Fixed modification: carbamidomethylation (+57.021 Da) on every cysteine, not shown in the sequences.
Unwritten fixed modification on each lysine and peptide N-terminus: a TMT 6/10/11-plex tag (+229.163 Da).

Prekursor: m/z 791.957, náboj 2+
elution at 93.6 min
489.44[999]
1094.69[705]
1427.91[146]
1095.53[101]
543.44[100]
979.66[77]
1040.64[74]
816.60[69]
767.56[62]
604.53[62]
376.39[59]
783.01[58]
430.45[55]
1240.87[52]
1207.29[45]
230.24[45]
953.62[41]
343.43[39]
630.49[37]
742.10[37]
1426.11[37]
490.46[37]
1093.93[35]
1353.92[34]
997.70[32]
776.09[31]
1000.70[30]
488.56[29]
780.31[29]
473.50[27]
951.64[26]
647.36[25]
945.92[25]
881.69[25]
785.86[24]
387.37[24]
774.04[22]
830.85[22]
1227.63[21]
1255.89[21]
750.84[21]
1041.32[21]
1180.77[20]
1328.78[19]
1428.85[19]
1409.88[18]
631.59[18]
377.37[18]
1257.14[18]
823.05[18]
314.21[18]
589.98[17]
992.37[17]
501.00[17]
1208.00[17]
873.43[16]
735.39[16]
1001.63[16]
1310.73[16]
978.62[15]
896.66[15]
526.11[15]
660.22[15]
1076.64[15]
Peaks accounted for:
376.39: y_1
489.44: y_2
604.53: y_3
767.56: y_4
953.62: y_6
1040.64: y_7
1240.87: y_9
343.43: b_1
430.45: b_2
543.44: b_3
630.49: b_4
816.60: b_6
979.66: b_7
1094.69: b_8
1076.64: b_8-H2O
951.64: a_7
783.01: precursor-H2O 2+
377.37: y_1 isotope
490.46: y_2 isotope
631.59: b_4 isotope
1095.53: b_8 isotope
Proposed peptides: {"LSISGEYN(deam)LK": "99%"}
Theoretical neutral mass: 1581.9020 Da | Share of listed intensity explained: 71% | Bonds covered: 8 of 9 | Precursor neutral mass: 1581.899 Da | Order taken from the database: G5-E6

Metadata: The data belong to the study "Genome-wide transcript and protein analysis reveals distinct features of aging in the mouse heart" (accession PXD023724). Organism: Mus musculus. Recorded for this sample: strain: Diversity Outbred; material: heart; mixed in run: 10 mice of ages 6, 12 and 18 months, both sexes. Enzymatic digestion was performed using trypsin. MS2 spectra: CID, acquired on Orbitrap Fusion. Fragment m/z values are accurate only to about 0.5.